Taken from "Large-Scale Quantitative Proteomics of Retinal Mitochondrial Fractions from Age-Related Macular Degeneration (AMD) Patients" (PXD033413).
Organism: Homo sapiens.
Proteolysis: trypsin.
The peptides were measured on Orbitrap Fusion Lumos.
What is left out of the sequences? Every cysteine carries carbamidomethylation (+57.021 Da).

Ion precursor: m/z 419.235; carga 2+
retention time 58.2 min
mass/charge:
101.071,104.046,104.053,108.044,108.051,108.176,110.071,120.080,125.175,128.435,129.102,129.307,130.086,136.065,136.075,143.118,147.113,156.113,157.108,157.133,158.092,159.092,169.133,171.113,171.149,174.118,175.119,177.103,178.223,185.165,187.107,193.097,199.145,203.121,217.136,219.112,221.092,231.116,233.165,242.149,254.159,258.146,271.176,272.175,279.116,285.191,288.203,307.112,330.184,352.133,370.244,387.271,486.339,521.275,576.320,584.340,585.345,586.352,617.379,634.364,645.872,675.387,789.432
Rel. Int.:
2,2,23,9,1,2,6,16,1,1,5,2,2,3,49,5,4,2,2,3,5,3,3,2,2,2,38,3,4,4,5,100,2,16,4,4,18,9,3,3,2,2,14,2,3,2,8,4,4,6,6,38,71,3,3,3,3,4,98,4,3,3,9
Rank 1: GYMVVLR, 99%
Modifications: none
Elemental formula: C38H64N10O9S
Calculated monoisotopic mass: 836.4578 Da
Bond coverage: 5 of 6
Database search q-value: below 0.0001
Order not fixed by the main ion series: G1-Y2
Assignments: 104.053: imm M, 136.075: imm Y, 157.108: y1-H2O, 158.092: y1-NH3, 171.149: VV-CO internal, 175.119: y1, 193.097: a2, 199.145: VV internal, 203.121: MV-CO internal, 221.092: b2, 231.116: MV internal, 271.176: y2-NH3, 288.203: y2, 330.184: MVV internal, 352.133: b3, 370.244: y3-NH3, 387.271: y3, 486.339: y4, 617.379: y5